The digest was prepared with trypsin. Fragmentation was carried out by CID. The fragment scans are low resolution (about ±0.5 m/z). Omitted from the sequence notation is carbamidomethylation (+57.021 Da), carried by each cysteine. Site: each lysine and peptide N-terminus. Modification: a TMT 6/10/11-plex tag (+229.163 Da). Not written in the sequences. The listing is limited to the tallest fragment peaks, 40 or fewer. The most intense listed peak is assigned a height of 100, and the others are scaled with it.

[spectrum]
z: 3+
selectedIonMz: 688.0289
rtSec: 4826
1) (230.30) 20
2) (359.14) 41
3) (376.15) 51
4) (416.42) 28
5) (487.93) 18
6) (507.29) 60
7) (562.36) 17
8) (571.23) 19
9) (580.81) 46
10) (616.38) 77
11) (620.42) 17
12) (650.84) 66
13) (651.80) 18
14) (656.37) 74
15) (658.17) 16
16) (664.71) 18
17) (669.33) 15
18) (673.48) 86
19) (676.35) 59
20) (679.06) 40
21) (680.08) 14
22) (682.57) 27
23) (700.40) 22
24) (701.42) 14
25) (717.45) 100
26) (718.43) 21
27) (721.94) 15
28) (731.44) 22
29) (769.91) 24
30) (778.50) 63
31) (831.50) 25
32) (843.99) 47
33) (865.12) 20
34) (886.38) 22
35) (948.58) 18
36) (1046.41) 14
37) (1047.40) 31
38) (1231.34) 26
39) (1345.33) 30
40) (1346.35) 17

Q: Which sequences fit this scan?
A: ELVEGECGGANPLMK 99%

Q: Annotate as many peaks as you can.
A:
y1+ 376.15
y2+ 507.29
y3+ 620.42
y4+ 717.45
y5+ 831.50
y5++ 416.42
b1+ 359.14
b3+ 571.23
b6+ 886.38
b7+ 1046.41
b9++ 580.81
b10+ 1231.34
b10++ 616.38
b11++ 673.48
b12++ 721.94
b13++ 778.50
b14++ 843.99
b4+ or y4-NH3+ 700.40
y4+ isotope 718.43

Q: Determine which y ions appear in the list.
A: y1, y2, y3, y4 and y5.

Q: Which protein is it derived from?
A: Peroxisomal targeting signal 1 receptor (Pex5, O09012, Mus musculus), residues 5 to 19.

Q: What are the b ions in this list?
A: b1, b3, b6, b7, b9, b10, b11, b12, b13 and b14.

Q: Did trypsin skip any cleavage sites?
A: Missed sites: 0.